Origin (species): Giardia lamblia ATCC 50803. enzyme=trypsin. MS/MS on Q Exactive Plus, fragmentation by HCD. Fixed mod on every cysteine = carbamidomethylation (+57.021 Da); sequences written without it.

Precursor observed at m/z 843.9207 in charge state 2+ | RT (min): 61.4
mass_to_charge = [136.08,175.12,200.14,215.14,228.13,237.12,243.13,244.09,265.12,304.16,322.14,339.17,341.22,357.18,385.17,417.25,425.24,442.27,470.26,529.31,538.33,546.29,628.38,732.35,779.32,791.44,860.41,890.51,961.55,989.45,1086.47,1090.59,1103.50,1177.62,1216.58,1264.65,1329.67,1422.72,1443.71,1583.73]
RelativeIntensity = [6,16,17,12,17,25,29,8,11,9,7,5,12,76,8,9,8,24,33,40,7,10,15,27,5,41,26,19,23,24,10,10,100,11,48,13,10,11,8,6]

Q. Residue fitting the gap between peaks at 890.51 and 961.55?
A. Delta = 71.04; match: alanine (A) (residue mass 71.04).

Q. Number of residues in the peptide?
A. The peptide has 16 residues.

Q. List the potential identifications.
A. TYGTSSEAVYVPSVAR
Chance of being right: 0.99
Other possibilities: none

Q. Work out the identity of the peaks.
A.
791.44  y7
529.31  y5
237.12  a2
961.55  y9
890.51  y8
175.12  y1
628.38  y6
1264.65  y12
1177.62  y11
1422.72  y14
265.12  b2
1090.59  y10
322.14  b3
136.08  imm Y
779.32  b8-H2O
Probably co-isolated: LENLINEQGEEIER [z=2] - b2 243.13, y2 304.16, b3 357.18, y3 417.25, b4 470.26, y4 546.29, y6 732.35, y7 860.41, y8 989.45, y9 1103.50, y10 1216.58, y11 1329.67, y12 1443.71